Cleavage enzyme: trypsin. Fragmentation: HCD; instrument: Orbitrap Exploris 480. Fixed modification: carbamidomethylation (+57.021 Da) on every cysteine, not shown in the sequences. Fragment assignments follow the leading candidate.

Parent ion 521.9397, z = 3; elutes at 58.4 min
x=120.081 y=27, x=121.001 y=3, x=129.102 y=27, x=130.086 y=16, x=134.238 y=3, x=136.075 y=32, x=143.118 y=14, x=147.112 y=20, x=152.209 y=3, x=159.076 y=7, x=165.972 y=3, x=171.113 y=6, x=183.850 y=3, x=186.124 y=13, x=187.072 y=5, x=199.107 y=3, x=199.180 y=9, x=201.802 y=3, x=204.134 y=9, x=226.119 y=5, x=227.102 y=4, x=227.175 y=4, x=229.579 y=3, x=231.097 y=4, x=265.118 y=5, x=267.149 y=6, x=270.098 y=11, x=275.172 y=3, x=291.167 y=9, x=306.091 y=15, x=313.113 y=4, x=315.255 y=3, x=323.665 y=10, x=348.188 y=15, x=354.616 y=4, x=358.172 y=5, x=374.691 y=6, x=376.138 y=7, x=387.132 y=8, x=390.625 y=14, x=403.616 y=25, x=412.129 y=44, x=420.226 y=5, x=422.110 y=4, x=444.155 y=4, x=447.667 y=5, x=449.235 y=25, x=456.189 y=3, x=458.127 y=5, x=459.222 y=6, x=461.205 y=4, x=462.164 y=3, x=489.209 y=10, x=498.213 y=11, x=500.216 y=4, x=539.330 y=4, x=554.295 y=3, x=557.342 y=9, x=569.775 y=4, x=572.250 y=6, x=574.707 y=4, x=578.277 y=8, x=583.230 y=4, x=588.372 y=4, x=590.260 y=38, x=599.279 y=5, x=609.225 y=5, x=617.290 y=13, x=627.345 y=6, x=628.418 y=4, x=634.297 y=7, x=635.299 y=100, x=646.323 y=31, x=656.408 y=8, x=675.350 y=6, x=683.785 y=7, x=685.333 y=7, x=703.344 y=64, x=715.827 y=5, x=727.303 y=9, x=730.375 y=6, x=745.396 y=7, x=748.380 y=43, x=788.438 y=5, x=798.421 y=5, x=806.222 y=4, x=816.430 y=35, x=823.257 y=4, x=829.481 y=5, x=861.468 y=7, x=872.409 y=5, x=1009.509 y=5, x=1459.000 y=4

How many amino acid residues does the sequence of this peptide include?
Residue count: 15.

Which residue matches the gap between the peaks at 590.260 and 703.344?
The gap comes to 113.084. The residue that fits is leucine or isoleucine (L/I), residue mass 113.084.

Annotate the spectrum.
147.11 (y1 +K); 204.13 (y2 +G); 291.17 (y3 +S); 348.19 (y4 +G); 449.24 (y5 +T); 578.28 (y6 +E); 635.30 (y7 +G); 748.38 (y8 +I); 374.69 (y8²⁺); 861.47 (y9 +L); 358.17 (b3 +KND); 459.22 (b4 +T); 590.26 (b5 +M); 703.34 (b6 +I); 816.43 (b7 +L); 129.10 (y1-H2O); 130.09 (y1-NH3); 186.12 (y2-H2O); 617.29 (y7-H2O); 730.38 (y8-H2O); 226.12 (b2-NH3); 572.25 (b5-H2O); 685.33 (b6-H2O); 798.42 (b7-H2O); 675.35 (a6); 788.44 (a7); 143.12 (int. IG-CO); 159.08 (int. TG); 171.11 (int. IG); 187.07 (int. GE); 199.18 (int. IL-CO); 227.18 (int. IL); 231.10 (int. ET); 461.21 (int. DTMI); 462.16 (int. NDTM)

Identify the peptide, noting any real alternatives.
KNDTMILIGETGSGK, very high, 99%